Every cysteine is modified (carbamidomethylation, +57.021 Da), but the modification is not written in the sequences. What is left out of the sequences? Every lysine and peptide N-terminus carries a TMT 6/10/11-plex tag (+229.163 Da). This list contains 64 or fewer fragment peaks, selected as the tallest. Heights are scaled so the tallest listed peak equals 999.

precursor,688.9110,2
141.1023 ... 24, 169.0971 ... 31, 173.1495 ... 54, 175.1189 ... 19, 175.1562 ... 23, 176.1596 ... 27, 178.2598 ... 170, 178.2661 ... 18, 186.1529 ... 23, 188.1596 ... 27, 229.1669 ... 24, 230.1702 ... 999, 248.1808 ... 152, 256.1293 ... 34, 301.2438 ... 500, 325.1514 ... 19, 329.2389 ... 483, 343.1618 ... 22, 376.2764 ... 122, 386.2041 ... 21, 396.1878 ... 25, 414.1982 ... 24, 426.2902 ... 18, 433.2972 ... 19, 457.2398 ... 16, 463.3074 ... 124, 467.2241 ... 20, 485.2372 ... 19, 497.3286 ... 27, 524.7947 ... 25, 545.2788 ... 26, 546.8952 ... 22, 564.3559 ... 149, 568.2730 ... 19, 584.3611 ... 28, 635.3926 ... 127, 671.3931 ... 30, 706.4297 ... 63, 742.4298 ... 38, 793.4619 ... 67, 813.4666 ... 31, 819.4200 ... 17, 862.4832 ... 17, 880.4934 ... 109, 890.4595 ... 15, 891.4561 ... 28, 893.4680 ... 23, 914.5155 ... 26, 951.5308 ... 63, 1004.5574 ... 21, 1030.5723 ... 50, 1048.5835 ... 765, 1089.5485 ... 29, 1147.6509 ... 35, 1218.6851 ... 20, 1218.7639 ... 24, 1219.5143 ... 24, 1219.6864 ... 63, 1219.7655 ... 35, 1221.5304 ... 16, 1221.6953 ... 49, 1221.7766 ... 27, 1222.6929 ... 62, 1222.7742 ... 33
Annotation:
376.2764: y1+ +K
463.3074: y2+ +S
564.3559: y3+ +T
635.3926: y4+ +A
706.4297: y5+ +A
793.4619: y6+ +S
880.4934: y7+ +S
951.5308: y8+ +A
1048.5835: y9+ +P
524.7947: y9++
329.2389: b1+ +V
426.2902: b2+ +P
497.3286: b3+ +A
584.3611: b4+ +S
671.3931: b5+ +S
742.4298: b6+ +A
813.4666: b7+ +A
914.5155: b8+ +T
862.4832: y7-H2O+
1030.5723: y9-H2O+
301.2438: a1+
141.1023: PA-CO internal
169.0971: PA internal
256.1293: PAS internal
343.1618: PASS internal
414.1982: PASSA internal
485.2372: PASSAA internal
230.1702: cleaved tag
Best hit: VPASSAATSK, firm
Intensity explained: 76%
Backbone bonds with an ion: 9 of 9
Order not fixed by the main ion series: none

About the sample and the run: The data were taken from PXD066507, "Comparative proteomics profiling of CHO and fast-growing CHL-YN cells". Species of origin: Cricetulus griseus. Sample conditions: tmt channels: CHO-K1-IgG cells, CHL-YN-IgG cells, lung tissue (triplicates); fraction: 12. The proteins underwent trypsin digestion. The mass spectrometer used was Orbitrap Fusion Lumos, with HCD as the fragmentation method.